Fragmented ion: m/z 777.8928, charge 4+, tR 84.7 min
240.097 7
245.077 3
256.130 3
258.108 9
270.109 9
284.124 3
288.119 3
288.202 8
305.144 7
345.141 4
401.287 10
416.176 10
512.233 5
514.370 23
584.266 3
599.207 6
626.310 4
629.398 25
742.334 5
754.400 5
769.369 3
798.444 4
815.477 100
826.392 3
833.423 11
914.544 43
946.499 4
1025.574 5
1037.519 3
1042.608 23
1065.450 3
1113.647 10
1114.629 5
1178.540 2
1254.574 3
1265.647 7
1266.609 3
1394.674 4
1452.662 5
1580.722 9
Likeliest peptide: ASEQPASAGLEKPADLDEGEAQVWDILIR (confidence 0.90)
PTMs: none
Formula: C135H214N36O48
Intensity explained: 79%
Source protein: Bola-like protein (SMACR_12850, A0A8S8ZVF1)
Taxon: Sordaria macrospora
Measured neutral mass: 3107.542 Da
Termini: one end was not made by the enzyme
Ions assigned:
- internal EQ-H2O, 240.097
- internal DE, 245.077
- internal PAS, 256.130
- internal EQ, 258.108
- b3-H2O, 270.109
- internal PAD, 284.124
- b3, 288.119
- y2, 288.202
- internal SEQ, 345.141
- y3, 401.287
- b4, 416.176
- internal PADLD, 512.233
- y4, 514.370
- b6, 584.266
- y5, 629.398
- b8, 742.334
- y6-NH3, 798.444
- y6, 815.477
- y7, 914.544
- y8-NH3, 1025.574
- y8, 1042.608
- y9, 1113.647

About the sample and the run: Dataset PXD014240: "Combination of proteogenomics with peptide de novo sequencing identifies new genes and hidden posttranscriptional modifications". The specimen is from Sordaria macrospora. Recorded for this sample: strain: R19027 (wild type); genotype: wild type; genome: PRJNA391581; material: mycelium; time: 7 days; medium: BMM liquid medium; method: trypsin digestion, pH 8. Digestion was done with trypsin.